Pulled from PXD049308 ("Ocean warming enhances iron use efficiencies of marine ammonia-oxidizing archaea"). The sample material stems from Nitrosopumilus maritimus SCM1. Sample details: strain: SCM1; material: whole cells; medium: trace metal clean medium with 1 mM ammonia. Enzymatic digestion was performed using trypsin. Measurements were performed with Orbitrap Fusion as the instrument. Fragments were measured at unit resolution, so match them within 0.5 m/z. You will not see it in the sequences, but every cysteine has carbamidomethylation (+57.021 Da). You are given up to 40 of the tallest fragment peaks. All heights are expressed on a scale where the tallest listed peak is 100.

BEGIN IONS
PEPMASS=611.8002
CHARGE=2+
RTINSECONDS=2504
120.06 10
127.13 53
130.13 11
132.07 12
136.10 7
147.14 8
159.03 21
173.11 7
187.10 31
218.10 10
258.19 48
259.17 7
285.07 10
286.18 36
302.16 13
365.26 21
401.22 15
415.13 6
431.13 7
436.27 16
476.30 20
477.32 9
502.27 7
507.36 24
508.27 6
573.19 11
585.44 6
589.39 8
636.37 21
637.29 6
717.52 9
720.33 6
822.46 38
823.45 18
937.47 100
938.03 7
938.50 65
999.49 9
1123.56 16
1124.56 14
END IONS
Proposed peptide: VWDWEAAFAK
Reliability: confident
Also possible: none close
PTMs: none; Calculated mass: 1221.5819 Da; Mass error: +3.3 ppm; Matched intensity: 59%; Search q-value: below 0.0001; From protein: Uncharacterized protein (Nmar_0067, A9A558); Organism: Nitrosopumilus maritimus; Measured neutral mass: 1221.586 Da
Fragment annotation: immonium F = 120.06, y1-NH3 = 130.13, y1 = 147.14, immonium W = 159.03, y2 = 218.10, a2 = 258.19, b2 = 286.18, y3 = 365.26, b3 = 401.22, y4 = 436.27, y5 = 507.36, y5 iso1 = 508.27, y6 = 636.37, y6 iso1 = 637.29, y7 = 822.46, y7 iso1 = 823.45, y8 = 937.47, y9 = 1123.56, y9 iso1 = 1124.56